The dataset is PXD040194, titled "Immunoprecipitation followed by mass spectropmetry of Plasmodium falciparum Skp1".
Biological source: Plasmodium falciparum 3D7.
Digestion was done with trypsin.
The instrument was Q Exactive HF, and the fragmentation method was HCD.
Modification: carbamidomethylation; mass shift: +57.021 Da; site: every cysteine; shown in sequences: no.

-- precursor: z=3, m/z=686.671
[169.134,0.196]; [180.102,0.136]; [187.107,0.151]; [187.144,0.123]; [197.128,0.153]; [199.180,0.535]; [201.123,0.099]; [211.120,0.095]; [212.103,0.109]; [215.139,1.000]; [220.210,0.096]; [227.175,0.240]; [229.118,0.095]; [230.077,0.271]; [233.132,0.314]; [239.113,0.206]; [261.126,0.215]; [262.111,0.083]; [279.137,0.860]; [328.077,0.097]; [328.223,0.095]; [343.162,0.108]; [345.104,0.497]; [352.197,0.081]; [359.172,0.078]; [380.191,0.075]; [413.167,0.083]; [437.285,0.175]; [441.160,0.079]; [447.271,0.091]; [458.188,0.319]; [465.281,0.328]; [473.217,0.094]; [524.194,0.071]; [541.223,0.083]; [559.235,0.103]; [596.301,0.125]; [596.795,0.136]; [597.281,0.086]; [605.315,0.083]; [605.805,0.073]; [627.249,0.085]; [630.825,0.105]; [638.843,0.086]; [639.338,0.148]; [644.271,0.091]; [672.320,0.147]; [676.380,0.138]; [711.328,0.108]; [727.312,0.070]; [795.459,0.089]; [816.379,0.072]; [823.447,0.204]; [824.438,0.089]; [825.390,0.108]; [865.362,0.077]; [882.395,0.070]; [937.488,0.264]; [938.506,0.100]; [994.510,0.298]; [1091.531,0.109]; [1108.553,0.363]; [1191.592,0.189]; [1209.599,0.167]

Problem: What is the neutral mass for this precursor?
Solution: In daltons, 2056.991, from (m/z − 1.00728) × 3.

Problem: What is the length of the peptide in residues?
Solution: Peptide length = 18 residues.

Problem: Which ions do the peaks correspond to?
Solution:
279.137  y2
227.175  b2
328.223  b3
465.281  b4
676.380  b6
823.447  b7
937.488  b8
994.510  b9
1108.553  b10
1209.599  b11
215.139  y2-CH4SO
261.126  y2-H2O
672.320  y6-CH4SO
447.271  b4-H2O
1091.531  b10-NH3
1191.592  b11-H2O
596.301  b11-H2O^2
596.795  b11-NH3^2
199.180  a2
437.285  a4
343.162  int(LDN)
345.104  int(DND)
352.197  int(ITH)
359.172  int(PNF)
458.188  int(LDND)
473.217  int(PNFN)

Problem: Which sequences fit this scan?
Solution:
1) IITHPNFNGNTLDNDIM(+15.99)L [99%]